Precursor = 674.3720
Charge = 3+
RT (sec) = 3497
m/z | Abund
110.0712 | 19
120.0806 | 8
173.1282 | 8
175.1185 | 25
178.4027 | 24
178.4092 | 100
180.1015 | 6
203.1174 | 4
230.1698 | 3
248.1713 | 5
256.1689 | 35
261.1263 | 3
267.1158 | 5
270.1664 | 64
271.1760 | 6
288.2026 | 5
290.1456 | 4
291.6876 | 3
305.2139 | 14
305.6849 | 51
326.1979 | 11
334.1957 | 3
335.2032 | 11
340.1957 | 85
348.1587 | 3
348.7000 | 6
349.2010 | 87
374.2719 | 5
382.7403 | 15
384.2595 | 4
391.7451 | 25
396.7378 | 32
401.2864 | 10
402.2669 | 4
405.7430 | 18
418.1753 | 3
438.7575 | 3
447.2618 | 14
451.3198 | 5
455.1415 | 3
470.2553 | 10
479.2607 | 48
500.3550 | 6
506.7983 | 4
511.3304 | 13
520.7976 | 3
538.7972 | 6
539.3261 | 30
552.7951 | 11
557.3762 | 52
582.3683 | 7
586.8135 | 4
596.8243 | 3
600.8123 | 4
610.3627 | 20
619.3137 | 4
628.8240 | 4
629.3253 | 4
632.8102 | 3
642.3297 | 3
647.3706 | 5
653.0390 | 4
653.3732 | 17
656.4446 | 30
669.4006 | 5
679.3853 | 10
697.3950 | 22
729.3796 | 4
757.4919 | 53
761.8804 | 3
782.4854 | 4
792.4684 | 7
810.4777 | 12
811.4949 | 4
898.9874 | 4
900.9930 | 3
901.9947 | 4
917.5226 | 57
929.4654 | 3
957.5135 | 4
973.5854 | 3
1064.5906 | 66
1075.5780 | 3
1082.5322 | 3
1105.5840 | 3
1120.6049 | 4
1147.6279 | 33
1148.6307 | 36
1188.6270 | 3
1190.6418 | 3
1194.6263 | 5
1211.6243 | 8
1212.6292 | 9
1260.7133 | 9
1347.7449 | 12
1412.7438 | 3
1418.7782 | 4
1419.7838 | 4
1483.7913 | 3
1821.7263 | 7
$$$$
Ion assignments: 110.0712 (Imm-H), 120.0806 (Imm-F), 175.1185 (y1), 261.1263 (internal IM(ox)), 270.1664 (b2++), 271.1760 (y2-NH3), 288.2026 (y2), 305.2139 (intact tag), 305.6849 (b3++), 340.1957 (b4-H2O++), 348.1587 (internal SIM(ox)), 349.2010 (b4++), 374.2719 (a1), 384.2595 (y3-NH3), 396.7378 (b5-H2O++), 401.2864 (y3), 402.2669 (b1), 405.7430 (b5++), 418.1753 (internal C(cam)TVG), 455.1415 (internal M(ox)FC(cam)), 470.2553 (b6-H2O++), 479.2607 (b6++), 500.3550 (y4), 511.3304 (a2), 539.3261 (b2), 552.7951 (b7++), 557.3762 (y5), 582.3683 (a3), 610.3627 (b3), 632.8102 (b8++), 653.0390 (prec-CH4SO+++), 656.4446 (y6), 669.4006 (a4), 679.3853 (b4-H2O), 697.3950 (b4), 757.4919 (y7), 782.4854 (a5), 792.4684 (b5-H2O), 810.4777 (b5), 917.5226 (y8), 957.5135 (b6), 1064.5906 (y9), 1147.6279 (y10-CH4SO), 1148.6307 (y10-CH4SO isotope), 1211.6243 (y10), 1212.6292 (y10 isotope), 1260.7133 (y11-CH4SO), 1347.7449 (y12-CH4SO), 1418.7782 (y13-CH4SO), 1419.7838 (y13-CH4SO isotope)
Candidate sequences:
1) (tmtpro)-PHASIM(ox)FC(cam)TVGVLLR [0.99]
Monoisotopic mass: 2020.0923 Da | Explained intensity: 72% | Bond coverage: 14 of 14 | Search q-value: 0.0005 | Source protein: ATP-dependent RNA helicase A (DHX9, Q08211) | Taxon: Homo sapiens | Neutral mass: 2020.094 Da | Order taken from the database: none

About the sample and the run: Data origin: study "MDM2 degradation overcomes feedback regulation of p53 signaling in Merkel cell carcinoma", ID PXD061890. Sample: Homo sapiens. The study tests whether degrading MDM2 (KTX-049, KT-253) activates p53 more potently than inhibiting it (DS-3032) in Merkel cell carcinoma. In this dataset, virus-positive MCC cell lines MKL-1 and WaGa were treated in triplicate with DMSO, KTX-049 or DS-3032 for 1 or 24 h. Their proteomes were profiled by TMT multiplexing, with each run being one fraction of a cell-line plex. Enzymatic digestion was performed using trypsin. Mass spectrometer: Orbitrap Fusion Lumos. Fragmentation method: HCD.